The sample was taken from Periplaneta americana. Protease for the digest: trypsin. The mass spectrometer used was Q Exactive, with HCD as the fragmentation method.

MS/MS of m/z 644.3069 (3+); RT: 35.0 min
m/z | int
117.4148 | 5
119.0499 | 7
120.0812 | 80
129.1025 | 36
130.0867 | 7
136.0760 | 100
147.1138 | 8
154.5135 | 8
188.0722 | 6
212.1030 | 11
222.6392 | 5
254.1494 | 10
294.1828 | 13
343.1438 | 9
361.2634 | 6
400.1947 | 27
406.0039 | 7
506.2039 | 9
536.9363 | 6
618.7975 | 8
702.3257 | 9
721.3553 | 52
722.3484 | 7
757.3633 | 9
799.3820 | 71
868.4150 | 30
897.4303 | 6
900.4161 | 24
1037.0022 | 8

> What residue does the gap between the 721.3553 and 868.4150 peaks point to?
The observed gap, 147.0597, agrees with the residue mass of phenylalanine (F), 147.0684.

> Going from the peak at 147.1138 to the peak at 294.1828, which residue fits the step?
The distance between the peaks is 147.0690, which fits the residue mass of phenylalanine (F), 147.0684.

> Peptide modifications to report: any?
No reportable modification.

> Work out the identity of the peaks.
147.1138 y1 | 294.1828 y2 | 702.3257 y5 | 799.3820 y6 | 400.1947 y6(2+) | 900.4161 y7 | 721.3553 b6 | 868.4150 b7 | 129.1025 y1-18 | 130.0867 y1-17 | 212.1030 int PN | 343.1438 int PNM | 506.2039 int PNMY | 120.0812 F immonium | 136.0760 Y immonium

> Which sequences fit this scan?
KIYSNDFYTPNMYFK
Estimated confidence: confident
Lower-ranked matches: none